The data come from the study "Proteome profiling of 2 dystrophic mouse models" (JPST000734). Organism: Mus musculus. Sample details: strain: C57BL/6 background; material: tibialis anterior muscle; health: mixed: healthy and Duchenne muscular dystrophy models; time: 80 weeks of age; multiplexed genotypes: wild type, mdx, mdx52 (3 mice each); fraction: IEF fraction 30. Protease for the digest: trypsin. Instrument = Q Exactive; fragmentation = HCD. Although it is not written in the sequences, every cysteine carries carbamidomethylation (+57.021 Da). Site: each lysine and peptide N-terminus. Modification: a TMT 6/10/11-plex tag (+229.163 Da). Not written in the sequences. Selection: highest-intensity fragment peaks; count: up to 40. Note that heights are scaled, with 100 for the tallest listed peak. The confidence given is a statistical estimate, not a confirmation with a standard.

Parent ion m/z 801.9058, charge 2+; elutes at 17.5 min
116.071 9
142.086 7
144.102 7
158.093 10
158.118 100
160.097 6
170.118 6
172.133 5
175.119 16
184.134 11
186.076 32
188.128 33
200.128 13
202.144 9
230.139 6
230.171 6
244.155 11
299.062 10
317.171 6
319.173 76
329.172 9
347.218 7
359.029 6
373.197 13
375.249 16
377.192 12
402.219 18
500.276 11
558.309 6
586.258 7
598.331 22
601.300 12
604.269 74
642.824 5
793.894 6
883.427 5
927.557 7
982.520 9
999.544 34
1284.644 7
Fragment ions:
175.119 → y1
319.173 → y3
604.269 → y6
601.300 → y12^2+
402.219 → b2
558.309 → b4
999.544 → b8
500.276 → b8^2+
1284.644 → b11
642.824 → b11^2+
158.093 → y1-17
586.258 → y6-18
982.520 → b8-17
230.171 → tag ion
First choice: GDVGIRGDP[+15.9949]GDSGR
Match probability: 40%
Observed mass: 1601.797 Da